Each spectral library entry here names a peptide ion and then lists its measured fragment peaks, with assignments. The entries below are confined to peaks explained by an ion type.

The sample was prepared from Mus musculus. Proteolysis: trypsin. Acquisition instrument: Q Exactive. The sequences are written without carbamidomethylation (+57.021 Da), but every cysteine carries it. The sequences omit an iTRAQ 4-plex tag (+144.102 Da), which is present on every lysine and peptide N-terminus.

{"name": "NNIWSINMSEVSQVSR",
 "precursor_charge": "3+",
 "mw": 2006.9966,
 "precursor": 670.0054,
 "peakList": [[104.053, 15, "immonium M"], [145.108, 44, "cleaved tag"], [158.092, 14, "y1-NH3+"], [159.092, 30, "immonium W"], [173.128, 12, "internal SI-CO"], [175.119, 96, "y1+"], [201.124, 14, "internal SI"], [216.098, 18, "internal SQ"], [262.151, 17, "y2+"], [315.166, 15, "internal SIN"], [361.219, 12, "y3+"], [373.195, 47, "b2+"], [458.284, 34, "a3+"], [486.279, 100, "b3+"], [489.278, 15, "y4+"], [559.285, 12, "y5-NH3+"], [576.310, 75, "y5+"], [672.360, 33, "b4+"], [675.379, 63, "y6+"], [741.381, 61, "b5-H2O+"], [759.392, 46, "b5+"], [804.421, 47, "y7+"], [854.466, 24, "b6-H2O+"], [866.420, 17, "y15-H2O++"], [891.453, 84, "y8+"], [986.518, 23, "b7+"], [1022.493, 27, "y9+"], [1136.536, 27, "y10+"]]}
Conf.: almost certain, 99%